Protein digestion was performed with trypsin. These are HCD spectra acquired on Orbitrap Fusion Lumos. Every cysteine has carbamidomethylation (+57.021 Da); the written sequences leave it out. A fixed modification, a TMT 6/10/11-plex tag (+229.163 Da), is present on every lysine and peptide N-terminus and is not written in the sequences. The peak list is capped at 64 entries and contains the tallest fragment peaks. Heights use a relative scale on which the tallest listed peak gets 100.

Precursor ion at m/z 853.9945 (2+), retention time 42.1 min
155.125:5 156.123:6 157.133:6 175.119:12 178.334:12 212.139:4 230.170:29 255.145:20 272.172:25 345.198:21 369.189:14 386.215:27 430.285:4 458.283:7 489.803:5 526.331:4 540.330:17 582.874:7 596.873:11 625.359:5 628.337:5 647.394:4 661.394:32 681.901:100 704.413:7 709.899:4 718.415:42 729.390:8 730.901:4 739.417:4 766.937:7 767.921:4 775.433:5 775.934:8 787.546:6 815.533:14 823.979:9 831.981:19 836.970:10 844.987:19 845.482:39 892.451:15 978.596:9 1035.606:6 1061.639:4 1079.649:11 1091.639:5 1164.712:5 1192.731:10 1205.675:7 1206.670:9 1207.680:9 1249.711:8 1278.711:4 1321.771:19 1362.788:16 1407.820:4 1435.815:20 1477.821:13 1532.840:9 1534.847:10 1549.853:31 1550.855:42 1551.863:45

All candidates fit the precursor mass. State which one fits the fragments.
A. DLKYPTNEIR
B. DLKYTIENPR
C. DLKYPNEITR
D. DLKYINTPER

Answer: B

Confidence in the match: 0.99
Peak assignments:
175.12	y1
272.17	y2
386.22	y3
628.34	y5
729.39	y6
892.45	y7
1249.71	y8
625.36	y8^2
1362.79	y9
681.90	y9^2
345.20	b1
458.28	b2
815.53	b3
978.60	b4
1079.65	b5
540.33	b5^2
1192.73	b6
596.87	b6^2
1321.77	b7
661.39	b7^2
1435.82	b8
718.42	b8^2
766.94	b9^2
255.15	y2-17
369.19	y3-17
1061.64	b5-18
709.90	b8-17^2
430.29	a2
787.55	a3
1407.82	a8
844.99	parent-18^2
845.48	parent-17^2
230.17	intact tag